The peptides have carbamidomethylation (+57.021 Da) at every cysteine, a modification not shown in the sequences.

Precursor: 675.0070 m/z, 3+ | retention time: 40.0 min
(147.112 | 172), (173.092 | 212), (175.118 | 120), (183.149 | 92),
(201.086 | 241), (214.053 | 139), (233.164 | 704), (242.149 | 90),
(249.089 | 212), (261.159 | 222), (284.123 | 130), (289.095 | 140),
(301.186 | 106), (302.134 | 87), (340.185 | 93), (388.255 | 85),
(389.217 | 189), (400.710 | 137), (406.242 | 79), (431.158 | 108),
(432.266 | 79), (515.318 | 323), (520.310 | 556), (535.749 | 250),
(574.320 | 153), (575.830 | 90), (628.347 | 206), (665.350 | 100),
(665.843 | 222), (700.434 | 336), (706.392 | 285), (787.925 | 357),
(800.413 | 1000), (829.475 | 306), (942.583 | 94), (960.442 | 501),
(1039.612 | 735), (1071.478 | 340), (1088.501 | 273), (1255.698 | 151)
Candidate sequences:
1. AETM(ox)YGVSEPLEGKPVTAK 99%
Theoretical neutral mass: 2021.9980 Da | Mass error: +0.6 ppm | Explained intensity: 48% | Backbone bonds with an ion: 10 of 18
Peak assignments: 147.112 (y1), 173.092 (a2), 201.086 (b2), 249.089 (TM(ox) internal), 284.123 (b3-H2O), 301.186 (y3-H2O), 302.134 (b3), 340.185 (EPL internal), 431.158 (b4-H2O), 515.318 (y5), 520.310 (y10(2+)), 575.830 (y11-H2O(2+)), 628.347 (y12(2+)), 700.434 (y7), 706.392 (y14(2+)), 787.925 (y15(2+)), 829.475 (y8), 1039.612 (y10), 1255.698 (y12)

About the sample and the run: The biological material was derived from Nasonia vitripennis. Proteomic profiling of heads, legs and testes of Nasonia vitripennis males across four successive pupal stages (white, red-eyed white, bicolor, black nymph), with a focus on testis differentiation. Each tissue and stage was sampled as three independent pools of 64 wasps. Proteins were cut into peptides with trypsin. Recorded on Q Exactive HF.